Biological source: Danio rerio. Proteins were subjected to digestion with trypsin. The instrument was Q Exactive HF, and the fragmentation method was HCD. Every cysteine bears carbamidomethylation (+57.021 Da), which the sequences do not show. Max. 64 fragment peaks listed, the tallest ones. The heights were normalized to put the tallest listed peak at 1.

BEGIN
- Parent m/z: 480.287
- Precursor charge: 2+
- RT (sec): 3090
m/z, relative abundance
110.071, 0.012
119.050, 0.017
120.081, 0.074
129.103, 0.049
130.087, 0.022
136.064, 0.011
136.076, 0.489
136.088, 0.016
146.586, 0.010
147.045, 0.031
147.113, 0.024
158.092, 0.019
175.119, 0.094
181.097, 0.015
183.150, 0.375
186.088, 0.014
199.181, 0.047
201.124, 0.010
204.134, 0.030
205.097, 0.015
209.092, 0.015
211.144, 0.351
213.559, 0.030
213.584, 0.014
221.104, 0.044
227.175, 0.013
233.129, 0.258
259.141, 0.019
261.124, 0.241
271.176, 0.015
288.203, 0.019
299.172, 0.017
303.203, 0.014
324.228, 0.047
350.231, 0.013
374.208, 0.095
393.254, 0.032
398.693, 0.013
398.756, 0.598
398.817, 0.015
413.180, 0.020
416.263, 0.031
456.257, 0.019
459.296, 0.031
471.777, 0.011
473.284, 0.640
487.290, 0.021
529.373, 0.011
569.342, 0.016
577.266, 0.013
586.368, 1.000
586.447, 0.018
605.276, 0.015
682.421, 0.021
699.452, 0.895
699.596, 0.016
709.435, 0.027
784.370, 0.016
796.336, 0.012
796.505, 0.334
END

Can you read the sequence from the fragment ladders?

The neutral mass calculated from the precursor m/z 480.287 and charge 2+ is 958.559 Da.

Series: y; read from: C-terminus; start: water plus a proton (19.018):
y1 175.119: +156.101 = R
y2 288.203: +113.084 = L/I
y3 416.263: +128.060 = Q
y4 473.284: +57.021 = G
y5 586.368: +113.084 = L/I
y6 699.452: +113.084 = L/I
y7 796.505: +97.053 = P
Beyond the last y ion, up to the whole peptide (MH+): 163.06 = Y

The b ladder begins at 1.007 (a proton) and is read from the N-terminus:
b2 261.124: +260.117 = a gap that fits L/I + M(+15.99), or P + Y (order open)
b3 374.208: +113.084 = L/I
b4 487.290: +113.082 = L/I

The peptide that matches is YPLIGQLR, with a calculated mass of 958.560 Da. Caveat: nothing in these steps tells L from I.

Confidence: 0.99
Assigned peaks: Y immonium at 136.076 | y1-NH3+ at 158.092 | y1+ at 175.119 | internal-PL-CO at 183.150 | internal-GQ at 186.088 | internal-LI-CO at 199.181 | internal-PL at 211.144 | internal-LI at 227.175 | a2+ at 233.129 | b2+ at 261.124 | y2-NH3+ at 271.176 | y2+ at 288.203 | internal-IGQ at 299.172 | internal-PLI at 324.228 | y6++ at 350.231 | b3+ at 374.208 | y7++ at 398.756 | y3+ at 416.263 | y4-NH3+ at 456.257 | a4+ at 459.296 | prec-NH3++ at 471.777 | y4+ at 473.284 | b4+ at 487.290 | y5-NH3+ at 569.342 | y5+ at 586.368 | y6-NH3+ at 682.421 | y6+ at 699.452 | y7+ at 796.505